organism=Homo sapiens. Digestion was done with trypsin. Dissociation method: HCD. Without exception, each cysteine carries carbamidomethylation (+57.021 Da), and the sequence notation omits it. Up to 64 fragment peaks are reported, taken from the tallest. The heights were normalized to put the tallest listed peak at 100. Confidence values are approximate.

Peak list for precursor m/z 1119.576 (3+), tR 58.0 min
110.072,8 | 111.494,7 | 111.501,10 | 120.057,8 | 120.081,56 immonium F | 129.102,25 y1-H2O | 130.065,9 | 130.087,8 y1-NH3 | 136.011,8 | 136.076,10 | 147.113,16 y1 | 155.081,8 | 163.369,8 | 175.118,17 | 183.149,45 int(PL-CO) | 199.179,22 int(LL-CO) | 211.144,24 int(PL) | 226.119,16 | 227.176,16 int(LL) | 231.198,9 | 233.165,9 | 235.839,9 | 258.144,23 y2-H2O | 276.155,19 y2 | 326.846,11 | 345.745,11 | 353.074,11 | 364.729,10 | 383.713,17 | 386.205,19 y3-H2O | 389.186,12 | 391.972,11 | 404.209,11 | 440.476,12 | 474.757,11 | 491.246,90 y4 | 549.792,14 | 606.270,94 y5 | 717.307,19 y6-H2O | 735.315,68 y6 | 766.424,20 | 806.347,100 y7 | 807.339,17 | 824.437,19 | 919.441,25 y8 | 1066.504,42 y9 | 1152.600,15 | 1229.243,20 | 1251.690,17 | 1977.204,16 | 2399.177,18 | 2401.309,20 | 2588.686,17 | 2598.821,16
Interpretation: AITTSLTTKWFSTPLLLEASEFLAEDSQEK - very likely, 90%
Theoretical neutral mass: 3355.7075 Da | Matched intensity: 61% | Bond coverage: 8 of 29 | Precursor neutral mass: 3355.706 Da | Residues the ladder does not order: A1-E21, S27-Q28